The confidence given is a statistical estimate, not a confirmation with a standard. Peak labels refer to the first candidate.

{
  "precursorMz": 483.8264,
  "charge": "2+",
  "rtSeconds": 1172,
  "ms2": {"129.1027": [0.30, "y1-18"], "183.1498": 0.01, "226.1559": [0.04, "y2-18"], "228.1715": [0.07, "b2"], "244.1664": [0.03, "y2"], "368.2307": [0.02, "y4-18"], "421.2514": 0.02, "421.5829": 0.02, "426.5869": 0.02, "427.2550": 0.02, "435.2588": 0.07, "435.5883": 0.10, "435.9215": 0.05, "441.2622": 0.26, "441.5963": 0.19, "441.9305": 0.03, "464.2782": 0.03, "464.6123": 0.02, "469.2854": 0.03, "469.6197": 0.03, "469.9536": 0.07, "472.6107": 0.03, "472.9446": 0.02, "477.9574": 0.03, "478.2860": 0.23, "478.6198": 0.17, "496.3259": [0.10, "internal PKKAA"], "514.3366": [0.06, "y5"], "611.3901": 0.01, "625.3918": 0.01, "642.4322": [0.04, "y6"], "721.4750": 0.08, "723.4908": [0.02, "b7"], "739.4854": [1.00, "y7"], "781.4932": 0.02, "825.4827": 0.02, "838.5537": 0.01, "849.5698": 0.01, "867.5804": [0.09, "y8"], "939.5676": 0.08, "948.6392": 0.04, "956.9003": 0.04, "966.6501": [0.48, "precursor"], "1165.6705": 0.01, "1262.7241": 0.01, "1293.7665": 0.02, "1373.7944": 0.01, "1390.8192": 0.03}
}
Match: VKPKKAAPK
Match confidence: 65%
Close rivals: VKPKAAKPK (25%)
Precursor neutral mass: 965.638 Da
Apparently also in the isolation window: RLQARRQHTRK/3 at m/z 483.96, with b5 625.3918, b6 781.4932, y6 825.4827, y10 1293.7665

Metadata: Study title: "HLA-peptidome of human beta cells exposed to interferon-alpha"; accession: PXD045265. The sample analysed here came from Homo sapiens. Sample conditions: strain: ECN90 beta-cell line; material: pancreatic beta cells; treatment: interferon-alpha; fraction: odd HPLC fractions pool. Was there a digestion step? No, the peptides were measured without protease treatment. The spectra were recorded on Q Exactive HF.